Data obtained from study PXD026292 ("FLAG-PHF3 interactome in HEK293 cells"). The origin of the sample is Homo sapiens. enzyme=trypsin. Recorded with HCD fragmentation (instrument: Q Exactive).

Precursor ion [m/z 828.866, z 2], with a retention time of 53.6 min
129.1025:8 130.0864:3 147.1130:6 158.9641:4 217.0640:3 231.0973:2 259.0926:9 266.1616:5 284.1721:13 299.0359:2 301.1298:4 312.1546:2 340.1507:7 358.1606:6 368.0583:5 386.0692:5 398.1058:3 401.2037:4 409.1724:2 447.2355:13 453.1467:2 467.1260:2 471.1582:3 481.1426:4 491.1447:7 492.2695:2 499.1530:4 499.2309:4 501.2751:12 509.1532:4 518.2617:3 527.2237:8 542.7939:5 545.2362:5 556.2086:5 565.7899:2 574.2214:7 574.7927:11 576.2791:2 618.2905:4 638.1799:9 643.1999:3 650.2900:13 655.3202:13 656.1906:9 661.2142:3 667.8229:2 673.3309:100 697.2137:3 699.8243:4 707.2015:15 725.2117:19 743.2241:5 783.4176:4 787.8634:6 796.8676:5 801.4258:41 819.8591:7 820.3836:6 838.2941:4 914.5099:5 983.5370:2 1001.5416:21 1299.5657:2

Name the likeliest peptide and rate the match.
EEVC[Trioxidation]M[Oxidation]SLKPEYHK
Confidence: 90%

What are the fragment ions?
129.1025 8 y1-H2O
130.0864 3 y1-NH3
147.1130 6 y1
158.9641 4 ?
217.0640 3 ?
231.0973 2 a2
259.0926 9 b2
266.1616 5 y2-H2O
284.1721 13 y2
299.0359 2 int(C[Trioxidation]M[Oxidation])
301.1298 4 int(YH)
312.1546 2 ?
340.1507 7 b3-H2O
358.1606 6 b3
368.0583 5 int(C[Trioxidation]M[Oxidation]S-H2O)
386.0692 5 int(C[Trioxidation]M[Oxidation]S)
398.1058 3 int(VC[Trioxidation]M[Oxidation])
401.2037 4 ?
409.1724 2 ?
447.2355 13 y3
453.1467 2 ?
467.1260 2 ?
471.1582 3 ?
481.1426 4 ?
491.1447 7 b4-H2O
492.2695 2 y8-H2O^2
499.1530 4 int(C[Trioxidation]M[Oxidation]SL)
499.2309 4 ?
501.2751 12 y8^2
509.1532 4 b4
518.2617 3 int(KPEY)
527.2237 8 int(PEYH)
542.7939 5 y9-CH4SO^2
545.2362 5 ?
556.2086 5 ?
565.7899 2 y9-H2O^2
574.2214 7 ?
574.7927 11 y9^2
576.2791 2 y4
618.2905 4 y10-CH4SO^2
638.1799 9 b5-H2O
643.1999 3 ?
650.2900 13 y10^2
655.3202 13 y5-H2O
656.1906 9 b5
661.2142 3 ?
667.8229 2 y11-CH4SO^2
673.3309 100 y5
697.2137 3 ?
699.8243 4 y11^2
707.2015 15 ?
725.2117 19 b6-H2O
743.2241 5 b6
783.4176 4 y6-H2O
787.8634 6 ?
796.8676 5 precursor-CH4SO^2
801.4258 41 y6
819.8591 7 precursor-H2O^2
820.3836 6 ?
838.2941 4 b7-H2O
914.5099 5 y7
983.5370 2 y8-H2O
1001.5416 21 y8
1299.5657 2 y10

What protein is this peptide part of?
PHD finger protein 3 (PHF3, Q92576), residues 183 to 195.